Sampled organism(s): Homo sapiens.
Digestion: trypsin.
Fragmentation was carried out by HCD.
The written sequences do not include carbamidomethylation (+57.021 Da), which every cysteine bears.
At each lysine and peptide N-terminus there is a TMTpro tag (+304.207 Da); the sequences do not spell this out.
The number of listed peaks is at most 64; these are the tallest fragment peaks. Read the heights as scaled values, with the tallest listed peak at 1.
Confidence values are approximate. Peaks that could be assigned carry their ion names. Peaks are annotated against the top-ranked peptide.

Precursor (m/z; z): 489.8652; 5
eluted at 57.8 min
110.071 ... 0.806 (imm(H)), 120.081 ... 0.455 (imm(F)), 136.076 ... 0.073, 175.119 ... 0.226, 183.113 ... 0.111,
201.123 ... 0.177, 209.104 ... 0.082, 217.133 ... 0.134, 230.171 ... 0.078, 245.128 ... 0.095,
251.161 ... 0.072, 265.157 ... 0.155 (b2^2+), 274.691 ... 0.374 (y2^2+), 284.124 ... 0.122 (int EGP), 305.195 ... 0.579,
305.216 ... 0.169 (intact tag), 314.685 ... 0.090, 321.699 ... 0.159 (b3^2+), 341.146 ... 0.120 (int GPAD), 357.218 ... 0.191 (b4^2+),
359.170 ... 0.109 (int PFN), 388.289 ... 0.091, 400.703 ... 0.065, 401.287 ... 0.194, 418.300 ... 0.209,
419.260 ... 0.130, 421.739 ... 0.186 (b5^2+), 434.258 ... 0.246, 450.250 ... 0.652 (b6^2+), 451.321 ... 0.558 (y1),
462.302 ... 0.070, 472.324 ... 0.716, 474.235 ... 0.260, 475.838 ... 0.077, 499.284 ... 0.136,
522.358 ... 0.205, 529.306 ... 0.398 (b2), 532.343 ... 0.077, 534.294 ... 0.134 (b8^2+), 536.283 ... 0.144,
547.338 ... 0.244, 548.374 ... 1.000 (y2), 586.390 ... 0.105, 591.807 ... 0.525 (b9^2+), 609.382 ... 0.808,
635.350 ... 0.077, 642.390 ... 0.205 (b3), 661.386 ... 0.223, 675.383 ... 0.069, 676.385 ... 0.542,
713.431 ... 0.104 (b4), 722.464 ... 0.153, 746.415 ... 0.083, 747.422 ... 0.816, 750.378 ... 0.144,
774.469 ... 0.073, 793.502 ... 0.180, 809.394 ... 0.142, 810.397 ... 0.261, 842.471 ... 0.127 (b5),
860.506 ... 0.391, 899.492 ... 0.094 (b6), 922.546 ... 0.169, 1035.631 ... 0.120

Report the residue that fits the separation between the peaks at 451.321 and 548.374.
The interval measures 97.053 and matches proline (P), residue mass 97.053.

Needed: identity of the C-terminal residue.
Residue: lysine (K).

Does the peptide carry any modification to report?
The answer is no.

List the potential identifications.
{"SHIAEGPADLEDPFNPK": "confident, 99%"}